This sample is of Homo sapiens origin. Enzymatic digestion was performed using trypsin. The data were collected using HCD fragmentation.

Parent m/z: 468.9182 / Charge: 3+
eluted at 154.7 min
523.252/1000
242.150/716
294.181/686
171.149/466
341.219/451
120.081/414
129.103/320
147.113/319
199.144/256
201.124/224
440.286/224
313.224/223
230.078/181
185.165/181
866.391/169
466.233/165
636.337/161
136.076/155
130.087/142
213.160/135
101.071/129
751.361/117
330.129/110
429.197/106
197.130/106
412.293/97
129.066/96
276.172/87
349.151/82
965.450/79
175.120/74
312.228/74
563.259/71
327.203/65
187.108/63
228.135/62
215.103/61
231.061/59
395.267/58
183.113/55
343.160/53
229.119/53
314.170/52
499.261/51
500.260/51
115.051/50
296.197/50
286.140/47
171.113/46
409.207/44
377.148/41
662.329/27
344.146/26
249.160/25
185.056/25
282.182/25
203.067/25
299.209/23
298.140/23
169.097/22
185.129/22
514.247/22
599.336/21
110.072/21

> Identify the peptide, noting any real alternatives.
GALVVVN[Deamidated]DLGGDFK
Confidence: 99%
Other possibilities: none

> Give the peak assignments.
{"523.252": "y5", "242.150": "b3", "294.181": "y2", "171.149": "internal-VV-CO", "341.219": "b4", "120.081": "immonium F", "129.103": "y1-H2O", "147.113": "y1", "199.144": "internal-VV", "201.124": "internal-DL-CO", "440.286": "b5", "313.224": "a4", "230.078": "internal-GGD", "185.165": "internal-LV-CO", "866.391": "y8", "466.233": "y4", "636.337": "y6", "130.087": "y1-NH3", "213.160": "internal-LV", "101.071": "a2", "751.361": "y7", "330.129": "internal-VN[Deamidated]D", "429.197": "internal-VVN[Deamidated]D", "412.293": "a5", "129.066": "b2", "276.172": "y2-H2O", "965.450": "y9", "312.228": "internal-LVV", "187.108": "internal-VN[Deamidated]-CO", "228.135": "internal-LGG", "215.103": "internal-VN[Deamidated]", "231.061": "internal-N[Deamidated]D", "343.160": "internal-DLGG", "229.119": "internal-DL", "314.170": "internal-VVN[Deamidated]", "115.051": "internal-GG", "286.140": "internal-DLG", "171.113": "internal-LG", "409.207": "y3", "377.148": "internal-GGDF", "344.146": "internal-N[Deamidated]DL", "203.067": "internal-N[Deamidated]D-CO", "185.129": "internal-AL"}